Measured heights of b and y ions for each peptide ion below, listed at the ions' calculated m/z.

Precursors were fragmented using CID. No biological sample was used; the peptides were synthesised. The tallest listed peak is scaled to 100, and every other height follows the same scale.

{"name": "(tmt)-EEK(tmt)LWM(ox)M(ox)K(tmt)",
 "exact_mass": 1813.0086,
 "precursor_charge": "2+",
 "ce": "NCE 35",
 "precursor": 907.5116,
 "mass_to_charge": [359.213,376.276,488.255,523.311,572.842,663.888,670.347,719.877,728.409,845.513,856.426,958.597,969.510,1144.677,1291.712,1326.768,1438.747,1455.810],
 "intensity": [21,41,33,25,3,58,25,8,60,100,42,59,23,70,37,56,29,21],
 "assignment": ["b1","y1","b2","y2","b5(2+)","y6(2+)","y3","b7(2+)","y7(2+)","b3","y4","b4","y5","b5","b6","y6","b7","y7"]}

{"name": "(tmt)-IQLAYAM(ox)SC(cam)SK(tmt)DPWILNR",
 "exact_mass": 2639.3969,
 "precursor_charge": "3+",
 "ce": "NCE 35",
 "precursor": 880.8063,
 "mass_to_charge": [343.254,471.313,584.397,655.434,798.462,818.497,913.489,921.978,1120.086,1149.582,1233.650],
 "intensity": [4,4,4,7,100,7,4,86,4,4,4],
 "assignment": ["b1","b2","b3","b4","y6","b5","y7","b12(2+)","b15(2+)","y17(2+)","b17(2+)"]}

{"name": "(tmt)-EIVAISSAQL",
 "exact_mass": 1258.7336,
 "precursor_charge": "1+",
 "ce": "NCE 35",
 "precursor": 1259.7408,
 "mass_to_charge": [359.213,472.297,571.365,618.346,642.402,689.383,755.486,788.451,842.518,901.535,929.551,1000.588,1128.646],
 "intensity": [6,17,37,1,70,1,80,2,45,3,19,30,100],
 "assignment": ["b1","b2","b3","y6","b4","y7","b5","y8","b6","y9","b7","b8","b9"]}